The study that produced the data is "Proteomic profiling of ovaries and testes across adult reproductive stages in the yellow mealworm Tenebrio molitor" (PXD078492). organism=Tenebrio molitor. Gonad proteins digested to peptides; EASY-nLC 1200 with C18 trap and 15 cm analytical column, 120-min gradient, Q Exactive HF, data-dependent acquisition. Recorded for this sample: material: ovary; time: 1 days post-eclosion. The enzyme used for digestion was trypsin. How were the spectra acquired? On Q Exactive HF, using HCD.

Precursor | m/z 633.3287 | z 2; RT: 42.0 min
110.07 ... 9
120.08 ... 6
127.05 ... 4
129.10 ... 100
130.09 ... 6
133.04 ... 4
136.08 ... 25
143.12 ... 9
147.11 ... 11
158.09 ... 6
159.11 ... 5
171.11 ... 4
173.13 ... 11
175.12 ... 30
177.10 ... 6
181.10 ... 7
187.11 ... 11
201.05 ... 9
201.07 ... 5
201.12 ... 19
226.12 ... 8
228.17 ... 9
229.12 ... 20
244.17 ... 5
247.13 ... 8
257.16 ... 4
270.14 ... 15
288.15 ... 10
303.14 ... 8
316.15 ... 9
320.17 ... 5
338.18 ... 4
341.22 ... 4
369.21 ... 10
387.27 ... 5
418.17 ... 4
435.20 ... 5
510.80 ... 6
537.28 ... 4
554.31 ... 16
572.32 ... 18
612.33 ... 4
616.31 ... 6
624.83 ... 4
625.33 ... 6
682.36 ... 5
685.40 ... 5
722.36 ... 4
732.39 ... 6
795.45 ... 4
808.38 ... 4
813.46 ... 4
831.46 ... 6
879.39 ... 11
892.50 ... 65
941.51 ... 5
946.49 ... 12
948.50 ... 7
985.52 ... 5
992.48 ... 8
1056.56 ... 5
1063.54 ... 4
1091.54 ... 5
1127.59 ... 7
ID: YRDVSEELVR (near certain)
Molecular formula: C54H88N16O19 | Matched intensity: 23% | Cleavages seen: 6 of 9 | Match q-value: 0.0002 | From protein: SEA domain-containing protein (GEV33_010996, A0A8J6H4Q5) | Residues: 444-453 | Measured neutral mass: 1264.643 Da | Stretches of unproven order: Y1-R2, S5-E7
Explained peaks:
m/z 175.12: y(1)
m/z 136.08: Imm-Y
m/z 946.49: y(8)
m/z 879.39: b(7)
m/z 316.15: VSE internal
m/z 992.48: b(8)
m/z 303.14: b(2)-NH3
m/z 732.39: y(6)
m/z 831.46: y(7)
m/z 158.09: y(1)-NH3
m/z 435.20: b(3)
m/z 1091.54: b(9)
m/z 320.17: b(2)
m/z 387.27: y(3)
m/z 1063.54: a(9)
m/z 418.17: b(3)-NH3
m/z 257.16: y(2)-NH3